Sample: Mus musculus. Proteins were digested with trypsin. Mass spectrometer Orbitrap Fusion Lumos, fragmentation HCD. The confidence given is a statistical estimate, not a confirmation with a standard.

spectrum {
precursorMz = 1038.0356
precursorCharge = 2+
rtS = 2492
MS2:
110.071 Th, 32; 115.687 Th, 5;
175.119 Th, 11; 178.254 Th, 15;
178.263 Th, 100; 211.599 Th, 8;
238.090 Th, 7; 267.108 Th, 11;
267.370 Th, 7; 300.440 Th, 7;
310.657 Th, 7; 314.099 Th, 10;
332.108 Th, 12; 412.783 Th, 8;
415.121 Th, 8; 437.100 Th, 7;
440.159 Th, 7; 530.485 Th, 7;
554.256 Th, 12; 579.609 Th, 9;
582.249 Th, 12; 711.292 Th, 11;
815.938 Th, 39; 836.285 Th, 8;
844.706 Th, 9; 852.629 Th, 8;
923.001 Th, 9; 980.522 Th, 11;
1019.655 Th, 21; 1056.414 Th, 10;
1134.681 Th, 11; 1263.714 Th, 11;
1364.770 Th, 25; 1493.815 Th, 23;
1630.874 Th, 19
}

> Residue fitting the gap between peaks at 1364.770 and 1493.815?
Spacing 129.045 -> glutamate (E), residue mass 129.043.

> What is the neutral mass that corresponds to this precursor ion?
2074.057 Da; that is (m/z − 1.00728) times 2.

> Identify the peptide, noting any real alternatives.
DDTLHETEDVK[TMTpro]EAIR - 0.99

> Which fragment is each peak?
175.119 → y(1)+
1019.655 → y(6)+
1134.681 → y(7)+
1263.714 → y(8)+
1364.770 → y(9)+
1493.815 → y(10)+
1630.874 → y(11)+
815.938 → y(11)++
923.001 → y(13)++
980.522 → y(14)++
332.108 → b(3)+
582.249 → b(5)+
711.292 → b(6)+
1056.414 → b(9)+
314.099 → b(3)-H2O+
554.256 → a(5)+
267.108 → int(HE)
110.071 → Imm-H

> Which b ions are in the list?
b3, b5, b6 and b9.